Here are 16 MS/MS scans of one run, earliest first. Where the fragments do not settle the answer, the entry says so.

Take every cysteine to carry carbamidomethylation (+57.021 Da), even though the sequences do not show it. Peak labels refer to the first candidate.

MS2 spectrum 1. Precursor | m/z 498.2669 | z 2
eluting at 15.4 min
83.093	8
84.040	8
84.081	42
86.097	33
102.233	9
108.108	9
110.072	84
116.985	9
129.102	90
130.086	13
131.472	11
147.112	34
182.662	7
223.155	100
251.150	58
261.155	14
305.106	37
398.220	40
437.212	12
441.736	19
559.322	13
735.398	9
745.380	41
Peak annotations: 147.112 is y1 +K; 261.155 is y2 +N; 559.322 is y5 +LAN; 745.380 is y7 +AD; 251.150 is b2 +HI; 437.212 is b4 +AD; 129.102 is y1-H2O; 130.086 is y1-NH3; 223.155 is a2; 84.081 is imm K-NH3; 86.097 is imm L/I; 110.072 is imm H
Sequence: HIADLANNK
Probability: 85%
Mods: none
Bonds covered: 4 of 8
Source protein: Enolase (PSYICH_LOCUS1962, A0A9P0CL10)
Protein's organism: Psylliodes chrysocephalus

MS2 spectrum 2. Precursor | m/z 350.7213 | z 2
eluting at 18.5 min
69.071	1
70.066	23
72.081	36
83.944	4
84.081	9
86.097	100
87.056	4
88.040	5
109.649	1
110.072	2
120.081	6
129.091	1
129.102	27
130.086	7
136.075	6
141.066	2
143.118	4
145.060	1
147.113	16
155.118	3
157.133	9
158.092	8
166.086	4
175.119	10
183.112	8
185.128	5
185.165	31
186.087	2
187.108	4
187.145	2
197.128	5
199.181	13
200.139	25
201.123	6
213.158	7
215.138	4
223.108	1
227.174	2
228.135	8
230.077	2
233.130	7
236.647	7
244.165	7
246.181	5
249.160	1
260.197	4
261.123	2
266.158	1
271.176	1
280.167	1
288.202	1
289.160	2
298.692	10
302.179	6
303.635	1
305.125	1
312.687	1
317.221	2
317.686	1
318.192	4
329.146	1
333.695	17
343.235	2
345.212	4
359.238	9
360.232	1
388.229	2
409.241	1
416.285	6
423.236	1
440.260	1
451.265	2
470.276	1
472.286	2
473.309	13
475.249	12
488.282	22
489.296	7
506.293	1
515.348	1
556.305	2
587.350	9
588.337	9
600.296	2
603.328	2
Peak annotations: 147.113 is y1 +K; 246.181 is y2 +V; 317.221 is y3 +A; 416.285 is y4 +V; 473.309 is y5 +G; 228.135 is b2 +NI; 129.102 is y1-H2O; 130.086 is y1-NH3; 87.056 is a1; 200.139 is a2; 72.081 is imm V; 84.081 is imm K-NH3; 86.097 is imm L/I
Sequence: NIGVAVK
Probability: 70%

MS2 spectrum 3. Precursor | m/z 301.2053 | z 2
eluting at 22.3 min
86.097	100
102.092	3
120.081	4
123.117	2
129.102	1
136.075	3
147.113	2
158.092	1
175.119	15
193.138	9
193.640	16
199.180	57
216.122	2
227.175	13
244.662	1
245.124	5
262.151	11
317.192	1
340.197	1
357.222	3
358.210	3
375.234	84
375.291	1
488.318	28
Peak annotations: -
Sequence: unidentified

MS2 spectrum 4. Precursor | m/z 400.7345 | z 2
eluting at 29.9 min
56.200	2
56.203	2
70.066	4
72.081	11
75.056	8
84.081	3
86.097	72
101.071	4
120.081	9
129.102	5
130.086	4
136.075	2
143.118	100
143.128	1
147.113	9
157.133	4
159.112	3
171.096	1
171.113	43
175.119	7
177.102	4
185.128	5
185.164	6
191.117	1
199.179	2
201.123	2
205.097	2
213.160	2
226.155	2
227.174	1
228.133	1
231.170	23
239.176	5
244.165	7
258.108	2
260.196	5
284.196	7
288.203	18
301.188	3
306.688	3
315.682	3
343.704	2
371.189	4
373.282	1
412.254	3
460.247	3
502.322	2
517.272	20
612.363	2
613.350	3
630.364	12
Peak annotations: 175.119 is y1 +R; 288.203 is y2 +L; 460.247 is y4 +GD; 517.272 is y5 +G; 630.364 is y6 +L; 315.682 is y6²⁺; 171.113 is b2 +GI; 284.196 is b3 +L; 143.118 is a2; 199.179 is internal IL-CO; 227.174 is internal IL; 228.133 is internal LGG; 86.097 is imm L/I
Sequence: GILGGDLR
Probability: 60%

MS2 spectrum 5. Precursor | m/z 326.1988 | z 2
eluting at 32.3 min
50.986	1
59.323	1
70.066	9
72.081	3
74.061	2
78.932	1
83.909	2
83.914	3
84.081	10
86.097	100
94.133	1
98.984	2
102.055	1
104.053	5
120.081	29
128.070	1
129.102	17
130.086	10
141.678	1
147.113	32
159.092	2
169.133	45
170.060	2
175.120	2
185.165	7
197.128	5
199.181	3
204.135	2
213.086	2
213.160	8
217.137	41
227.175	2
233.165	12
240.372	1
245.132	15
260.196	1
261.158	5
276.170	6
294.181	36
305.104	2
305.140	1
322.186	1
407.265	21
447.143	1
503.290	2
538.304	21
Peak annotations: -
Sequence: no reliable match

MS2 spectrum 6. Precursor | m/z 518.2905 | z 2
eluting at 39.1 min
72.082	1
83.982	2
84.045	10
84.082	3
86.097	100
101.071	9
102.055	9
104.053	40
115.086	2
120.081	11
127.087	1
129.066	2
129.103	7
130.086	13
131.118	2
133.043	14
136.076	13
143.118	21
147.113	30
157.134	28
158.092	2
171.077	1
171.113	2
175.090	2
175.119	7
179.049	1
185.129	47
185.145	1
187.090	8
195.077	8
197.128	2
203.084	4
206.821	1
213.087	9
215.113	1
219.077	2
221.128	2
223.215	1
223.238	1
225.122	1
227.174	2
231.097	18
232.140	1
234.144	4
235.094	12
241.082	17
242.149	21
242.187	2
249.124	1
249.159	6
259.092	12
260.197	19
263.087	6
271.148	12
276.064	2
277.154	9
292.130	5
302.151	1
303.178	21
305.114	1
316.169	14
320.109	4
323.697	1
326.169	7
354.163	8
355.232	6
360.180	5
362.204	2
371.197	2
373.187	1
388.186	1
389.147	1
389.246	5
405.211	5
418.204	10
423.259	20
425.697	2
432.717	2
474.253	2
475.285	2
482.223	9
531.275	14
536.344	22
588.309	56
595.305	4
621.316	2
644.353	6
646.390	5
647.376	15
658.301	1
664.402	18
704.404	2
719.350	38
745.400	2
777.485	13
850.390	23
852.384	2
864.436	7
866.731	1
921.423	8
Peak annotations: 147.113 is y1 +K; 260.197 is y2 +I; 423.259 is y3 +Y; 536.344 is y4 +L; 664.402 is y5 +Q; 777.485 is y6 +I; 389.246 is y6²⁺; 259.092 is b2 +EE; 129.103 is y1-H2O; 130.086 is y1-NH3; 242.187 is y2-H2O; 647.376 is y5-NH3; 241.082 is b2-H2O; 354.163 is b3-H2O; 482.223 is b4-H2O; 595.305 is b5-H2O; 102.055 is a1; 231.097 is a2; 355.232 is internal IQL; 405.211 is internal QLY; 84.045 is imm E-H2O; 84.082 is imm K-NH3; 86.097 is imm L/I; 101.071 is imm Q; 136.076 is imm Y
Sequence: EEIQLYIK
Probability: 98%
Mods: none
Bonds covered: 6 of 7
Source protein: Glycerol-3-phosphate dehydrogenase (PSYICH_LOCUS5953, A0A9P0CNW8)
Protein's organism: Psylliodes chrysocephalus

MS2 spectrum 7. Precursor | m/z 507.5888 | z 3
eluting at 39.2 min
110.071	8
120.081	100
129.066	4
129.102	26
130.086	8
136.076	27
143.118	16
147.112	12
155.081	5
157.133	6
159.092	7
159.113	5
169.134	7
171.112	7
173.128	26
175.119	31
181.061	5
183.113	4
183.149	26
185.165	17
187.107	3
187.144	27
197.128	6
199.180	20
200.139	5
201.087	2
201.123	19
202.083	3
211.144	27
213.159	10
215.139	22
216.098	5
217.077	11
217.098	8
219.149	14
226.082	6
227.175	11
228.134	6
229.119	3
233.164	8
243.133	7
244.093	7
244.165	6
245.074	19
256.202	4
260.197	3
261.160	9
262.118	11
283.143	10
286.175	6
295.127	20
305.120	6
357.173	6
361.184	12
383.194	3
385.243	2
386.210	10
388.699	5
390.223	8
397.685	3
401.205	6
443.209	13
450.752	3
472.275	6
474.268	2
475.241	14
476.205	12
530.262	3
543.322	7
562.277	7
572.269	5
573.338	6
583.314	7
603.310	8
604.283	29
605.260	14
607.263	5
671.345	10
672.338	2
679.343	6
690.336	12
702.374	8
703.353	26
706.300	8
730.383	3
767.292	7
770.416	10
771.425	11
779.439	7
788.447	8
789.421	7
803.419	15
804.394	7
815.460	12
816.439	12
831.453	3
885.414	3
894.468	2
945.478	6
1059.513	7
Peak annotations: -
Sequence: unidentified

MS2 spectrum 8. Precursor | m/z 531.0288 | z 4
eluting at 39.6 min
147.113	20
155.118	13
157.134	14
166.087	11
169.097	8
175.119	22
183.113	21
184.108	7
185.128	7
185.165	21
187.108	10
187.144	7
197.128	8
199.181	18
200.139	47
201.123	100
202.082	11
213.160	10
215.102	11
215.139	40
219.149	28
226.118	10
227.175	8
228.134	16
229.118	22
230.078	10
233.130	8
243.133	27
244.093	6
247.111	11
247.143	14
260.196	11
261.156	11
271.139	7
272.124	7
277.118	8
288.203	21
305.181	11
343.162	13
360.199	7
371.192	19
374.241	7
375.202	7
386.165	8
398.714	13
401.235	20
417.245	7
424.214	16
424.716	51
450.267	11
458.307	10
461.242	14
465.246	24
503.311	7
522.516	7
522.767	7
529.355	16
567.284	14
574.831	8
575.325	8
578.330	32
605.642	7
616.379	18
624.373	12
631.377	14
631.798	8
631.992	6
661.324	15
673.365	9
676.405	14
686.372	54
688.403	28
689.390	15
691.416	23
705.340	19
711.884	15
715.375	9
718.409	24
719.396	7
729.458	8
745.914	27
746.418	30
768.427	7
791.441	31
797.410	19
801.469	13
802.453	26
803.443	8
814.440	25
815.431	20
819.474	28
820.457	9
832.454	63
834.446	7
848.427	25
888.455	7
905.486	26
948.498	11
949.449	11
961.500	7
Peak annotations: 147.113 is y1 +K; 261.156 is y2 +N; 374.241 is y3 +L; 616.379 is y5 +NK; 729.458 is y6 +I; 711.884 is y12²⁺; 768.427 is y13²⁺ +I; 631.992 is y16³⁺ +NDE; 228.134 is b2 +NL; 200.139 is a2
Sequence: NLNDEIAHQDELINKLNK
Probability: 85%
Mods: none
Bonds covered: 8 of 17
Source protein: Myosin heavy chain, muscle (PSYICH_LOCUS1747, A0A9P0CBR1)
Protein's organism: Psylliodes chrysocephalus

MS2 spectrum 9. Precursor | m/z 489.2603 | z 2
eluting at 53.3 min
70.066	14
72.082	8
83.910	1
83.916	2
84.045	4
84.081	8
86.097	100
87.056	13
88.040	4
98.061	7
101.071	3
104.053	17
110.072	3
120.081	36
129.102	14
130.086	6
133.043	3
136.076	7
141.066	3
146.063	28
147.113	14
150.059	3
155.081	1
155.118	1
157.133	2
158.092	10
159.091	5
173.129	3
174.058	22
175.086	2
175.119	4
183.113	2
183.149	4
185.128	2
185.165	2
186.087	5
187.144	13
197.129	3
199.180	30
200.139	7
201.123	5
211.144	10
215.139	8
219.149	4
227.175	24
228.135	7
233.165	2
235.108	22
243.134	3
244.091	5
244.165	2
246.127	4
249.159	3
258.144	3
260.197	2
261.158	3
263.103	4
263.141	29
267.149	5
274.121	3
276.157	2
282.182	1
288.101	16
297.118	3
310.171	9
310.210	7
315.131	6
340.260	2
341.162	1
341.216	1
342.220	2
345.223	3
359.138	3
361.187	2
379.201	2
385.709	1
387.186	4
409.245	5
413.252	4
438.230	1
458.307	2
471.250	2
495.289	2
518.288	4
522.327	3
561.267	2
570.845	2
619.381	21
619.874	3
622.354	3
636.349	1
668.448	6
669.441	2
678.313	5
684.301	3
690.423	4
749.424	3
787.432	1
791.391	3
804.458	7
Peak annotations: -
Sequence: not identified
Seems to contain ions of: FVNEAILCLEEK [z=3] - 147.113 is y1; 276.157 is y2; 361.187 is b3; 561.267 is b5; 678.313 is y5; 787.432 is b7; 791.391 is y6

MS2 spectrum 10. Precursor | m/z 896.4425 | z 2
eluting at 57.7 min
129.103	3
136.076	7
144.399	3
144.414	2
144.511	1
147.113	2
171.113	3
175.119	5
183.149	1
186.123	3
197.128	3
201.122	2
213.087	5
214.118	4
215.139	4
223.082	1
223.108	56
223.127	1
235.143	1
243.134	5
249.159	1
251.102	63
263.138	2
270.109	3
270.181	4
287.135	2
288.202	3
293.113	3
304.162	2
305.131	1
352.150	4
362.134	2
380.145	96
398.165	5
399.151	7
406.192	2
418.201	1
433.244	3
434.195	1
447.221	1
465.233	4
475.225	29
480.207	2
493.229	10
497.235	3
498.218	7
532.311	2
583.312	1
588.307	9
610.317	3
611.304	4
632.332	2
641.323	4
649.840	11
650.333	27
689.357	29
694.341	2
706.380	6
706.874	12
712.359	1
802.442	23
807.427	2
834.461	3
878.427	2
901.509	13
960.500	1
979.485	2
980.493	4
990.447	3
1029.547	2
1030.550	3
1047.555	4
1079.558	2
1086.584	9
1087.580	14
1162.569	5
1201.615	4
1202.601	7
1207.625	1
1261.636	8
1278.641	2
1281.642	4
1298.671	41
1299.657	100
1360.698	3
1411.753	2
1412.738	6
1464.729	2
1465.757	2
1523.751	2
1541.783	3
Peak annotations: -
Sequence: none found

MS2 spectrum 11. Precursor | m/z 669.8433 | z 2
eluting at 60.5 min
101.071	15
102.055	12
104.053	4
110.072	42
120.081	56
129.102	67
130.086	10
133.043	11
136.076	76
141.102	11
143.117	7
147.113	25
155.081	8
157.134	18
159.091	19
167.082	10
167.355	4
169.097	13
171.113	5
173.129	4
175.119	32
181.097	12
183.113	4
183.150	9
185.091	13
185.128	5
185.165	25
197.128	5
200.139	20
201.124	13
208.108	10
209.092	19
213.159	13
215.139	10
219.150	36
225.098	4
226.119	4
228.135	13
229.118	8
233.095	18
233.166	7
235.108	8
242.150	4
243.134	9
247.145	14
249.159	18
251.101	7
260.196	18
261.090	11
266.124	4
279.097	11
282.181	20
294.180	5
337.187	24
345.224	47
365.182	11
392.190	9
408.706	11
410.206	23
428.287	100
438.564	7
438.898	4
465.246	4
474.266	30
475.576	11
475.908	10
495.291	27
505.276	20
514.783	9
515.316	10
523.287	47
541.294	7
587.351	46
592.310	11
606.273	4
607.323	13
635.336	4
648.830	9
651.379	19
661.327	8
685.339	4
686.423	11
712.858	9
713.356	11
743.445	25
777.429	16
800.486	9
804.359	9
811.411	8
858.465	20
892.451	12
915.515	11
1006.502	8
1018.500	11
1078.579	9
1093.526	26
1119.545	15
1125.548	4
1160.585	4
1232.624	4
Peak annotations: 175.119 is y1 +R; 345.224 is y3 +GL; 607.323 is y5 +FD; 777.429 is y7 +GI; 247.145 is b2 +VF; 219.150 is a2; 661.327 is precursor-NH3²⁺; 120.081 is imm F
Sequence: VFSNNGIFDGLR
Probability: 55%

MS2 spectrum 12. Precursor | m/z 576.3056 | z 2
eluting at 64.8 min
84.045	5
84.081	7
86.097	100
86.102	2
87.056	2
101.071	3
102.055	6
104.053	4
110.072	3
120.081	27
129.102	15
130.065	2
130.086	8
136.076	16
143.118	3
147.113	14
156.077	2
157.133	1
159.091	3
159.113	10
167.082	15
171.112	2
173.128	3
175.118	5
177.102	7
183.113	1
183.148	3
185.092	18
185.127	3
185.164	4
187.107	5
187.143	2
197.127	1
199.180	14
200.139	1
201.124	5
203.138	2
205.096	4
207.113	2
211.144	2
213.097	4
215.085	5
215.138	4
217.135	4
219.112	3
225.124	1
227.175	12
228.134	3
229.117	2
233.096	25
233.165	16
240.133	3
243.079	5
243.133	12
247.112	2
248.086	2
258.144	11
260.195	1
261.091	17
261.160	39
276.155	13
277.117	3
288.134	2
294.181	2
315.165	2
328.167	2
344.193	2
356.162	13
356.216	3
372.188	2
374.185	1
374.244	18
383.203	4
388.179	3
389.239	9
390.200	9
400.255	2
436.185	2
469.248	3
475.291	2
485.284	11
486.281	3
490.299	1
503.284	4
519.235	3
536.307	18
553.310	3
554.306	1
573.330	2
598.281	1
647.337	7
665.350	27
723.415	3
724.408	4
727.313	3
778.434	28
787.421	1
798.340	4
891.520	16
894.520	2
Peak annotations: 147.113 is y1 +K; 276.155 is y2 +E; 389.239 is y3 +I; 536.307 is y4 +F; 665.350 is y5 +E; 778.434 is y6 +L; 891.520 is y7 +L; 261.091 is b2 +EM; 129.102 is y1-H2O; 130.086 is y1-NH3; 258.144 is y2-H2O; 647.337 is y5-H2O; 243.079 is b2-H2O; 356.162 is b3-H2O; 469.248 is b4-H2O; 102.055 is a1; 233.096 is a2; 199.180 is internal LL-CO; 215.138 is internal LE-CO; 225.124 is internal LE-H2O; 227.175 is internal LL; 233.165 is internal FI-CO; 243.133 is internal LE; 261.160 is internal FI; 277.117 is internal EF; 356.216 is internal LLE; 390.200 is internal LEF; 503.284 is internal LLEF; 84.045 is imm E-H2O; 84.081 is imm K-NH3; 86.097 is imm L/I; 104.053 is imm M; 120.081 is imm F
Sequence: EMLLEFIEK
Probability: 99%
Mods: none
Bonds covered: 7 of 8
Source protein: mRNA-capping enzyme (PSYICH_LOCUS5644, A0A9P0G9T1)
Protein's organism: Psylliodes chrysocephalus

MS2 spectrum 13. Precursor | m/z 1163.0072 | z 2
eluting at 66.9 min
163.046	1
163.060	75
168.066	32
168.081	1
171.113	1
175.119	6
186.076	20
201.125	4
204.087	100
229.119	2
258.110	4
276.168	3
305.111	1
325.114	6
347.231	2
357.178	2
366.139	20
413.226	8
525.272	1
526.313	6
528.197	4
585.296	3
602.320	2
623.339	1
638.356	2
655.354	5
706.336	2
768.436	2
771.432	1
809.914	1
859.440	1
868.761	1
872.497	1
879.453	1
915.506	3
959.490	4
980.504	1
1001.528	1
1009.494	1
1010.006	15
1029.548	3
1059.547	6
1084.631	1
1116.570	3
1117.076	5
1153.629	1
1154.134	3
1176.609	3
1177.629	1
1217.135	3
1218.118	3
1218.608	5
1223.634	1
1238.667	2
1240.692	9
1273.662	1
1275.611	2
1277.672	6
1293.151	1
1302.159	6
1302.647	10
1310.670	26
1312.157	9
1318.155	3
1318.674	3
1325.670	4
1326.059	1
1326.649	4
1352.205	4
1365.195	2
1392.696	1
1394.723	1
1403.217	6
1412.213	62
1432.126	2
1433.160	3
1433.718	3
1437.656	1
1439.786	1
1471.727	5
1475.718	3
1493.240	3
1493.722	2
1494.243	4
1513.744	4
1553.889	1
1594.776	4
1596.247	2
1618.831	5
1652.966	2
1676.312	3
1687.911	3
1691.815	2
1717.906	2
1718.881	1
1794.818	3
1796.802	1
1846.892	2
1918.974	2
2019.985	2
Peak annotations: -
Sequence: unassigned

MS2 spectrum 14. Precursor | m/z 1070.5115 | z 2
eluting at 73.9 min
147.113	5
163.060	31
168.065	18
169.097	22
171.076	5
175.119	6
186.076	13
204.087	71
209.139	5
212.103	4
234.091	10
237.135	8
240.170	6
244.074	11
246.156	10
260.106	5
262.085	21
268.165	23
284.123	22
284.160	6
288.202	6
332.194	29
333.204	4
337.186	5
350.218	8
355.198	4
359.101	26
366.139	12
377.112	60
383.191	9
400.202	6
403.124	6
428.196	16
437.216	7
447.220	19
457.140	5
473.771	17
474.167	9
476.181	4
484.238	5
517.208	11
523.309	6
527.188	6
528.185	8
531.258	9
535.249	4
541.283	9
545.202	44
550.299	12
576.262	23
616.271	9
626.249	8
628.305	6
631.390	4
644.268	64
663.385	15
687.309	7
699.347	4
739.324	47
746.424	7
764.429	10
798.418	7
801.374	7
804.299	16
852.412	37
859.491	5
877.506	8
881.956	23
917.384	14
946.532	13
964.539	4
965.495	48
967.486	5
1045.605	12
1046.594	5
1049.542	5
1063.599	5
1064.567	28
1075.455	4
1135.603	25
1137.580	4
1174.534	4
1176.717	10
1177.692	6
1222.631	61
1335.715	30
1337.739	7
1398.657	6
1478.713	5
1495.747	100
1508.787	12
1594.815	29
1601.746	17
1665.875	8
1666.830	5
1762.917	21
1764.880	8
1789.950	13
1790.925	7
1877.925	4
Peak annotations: -
Sequence: no confident match

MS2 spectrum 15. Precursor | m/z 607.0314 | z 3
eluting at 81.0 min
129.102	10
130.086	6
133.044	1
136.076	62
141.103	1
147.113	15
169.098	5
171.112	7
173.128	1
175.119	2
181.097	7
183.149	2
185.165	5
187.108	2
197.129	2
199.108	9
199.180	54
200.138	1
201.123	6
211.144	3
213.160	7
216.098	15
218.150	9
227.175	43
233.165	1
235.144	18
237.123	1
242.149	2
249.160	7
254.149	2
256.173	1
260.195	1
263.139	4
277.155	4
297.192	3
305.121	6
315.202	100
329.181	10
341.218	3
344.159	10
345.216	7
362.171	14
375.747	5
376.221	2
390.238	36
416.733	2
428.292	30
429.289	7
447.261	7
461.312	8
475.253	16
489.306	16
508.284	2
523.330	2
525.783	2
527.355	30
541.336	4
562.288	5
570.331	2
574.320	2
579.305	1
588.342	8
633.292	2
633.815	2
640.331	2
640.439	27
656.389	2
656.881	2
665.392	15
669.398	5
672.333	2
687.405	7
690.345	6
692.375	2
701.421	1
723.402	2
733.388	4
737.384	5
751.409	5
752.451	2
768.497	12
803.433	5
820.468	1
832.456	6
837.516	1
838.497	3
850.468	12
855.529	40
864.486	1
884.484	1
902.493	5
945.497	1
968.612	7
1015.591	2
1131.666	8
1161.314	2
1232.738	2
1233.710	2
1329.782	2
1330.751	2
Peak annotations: -
Sequence: no peptide assigned

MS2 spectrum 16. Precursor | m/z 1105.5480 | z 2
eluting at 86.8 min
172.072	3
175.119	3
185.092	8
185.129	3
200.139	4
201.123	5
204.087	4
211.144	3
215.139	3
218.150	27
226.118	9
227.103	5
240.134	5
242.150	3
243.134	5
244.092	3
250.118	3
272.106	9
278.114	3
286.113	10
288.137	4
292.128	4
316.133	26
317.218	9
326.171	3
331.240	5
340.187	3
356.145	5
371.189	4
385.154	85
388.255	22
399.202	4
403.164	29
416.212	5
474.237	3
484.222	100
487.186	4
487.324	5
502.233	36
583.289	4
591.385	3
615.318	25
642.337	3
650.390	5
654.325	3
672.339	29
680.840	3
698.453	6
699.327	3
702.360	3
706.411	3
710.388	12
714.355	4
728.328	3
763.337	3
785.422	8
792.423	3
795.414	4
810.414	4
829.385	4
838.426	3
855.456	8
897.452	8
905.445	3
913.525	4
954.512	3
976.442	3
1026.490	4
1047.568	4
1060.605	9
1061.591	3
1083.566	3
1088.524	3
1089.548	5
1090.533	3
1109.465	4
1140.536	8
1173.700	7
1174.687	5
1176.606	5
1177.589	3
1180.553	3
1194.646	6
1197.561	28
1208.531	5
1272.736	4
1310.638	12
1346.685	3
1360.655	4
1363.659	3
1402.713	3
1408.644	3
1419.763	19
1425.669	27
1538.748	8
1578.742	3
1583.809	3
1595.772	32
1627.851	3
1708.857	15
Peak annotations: -
Sequence: no confident match
Seems to contain ions of: LASELQNVVENYQIEYPQFNNLDFLLAK [z=3] - 185.129 is b2; 218.150 is y2; 591.385 is y5; 706.411 is y6; 855.456 is b8; 1083.566 is b10; 1194.646 is y10; 1419.763 is y12

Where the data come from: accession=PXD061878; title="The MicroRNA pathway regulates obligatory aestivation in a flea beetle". The analysed material came from Psylliodes chrysocephalus. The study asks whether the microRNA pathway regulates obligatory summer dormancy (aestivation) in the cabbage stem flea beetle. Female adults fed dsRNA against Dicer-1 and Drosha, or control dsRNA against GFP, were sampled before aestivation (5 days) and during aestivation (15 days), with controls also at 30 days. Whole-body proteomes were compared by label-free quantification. Experimental condition: material: whole body, adult females (pool of 4). Digest: trypsin. Mass spectrometer Q Exactive, fragmentation HCD.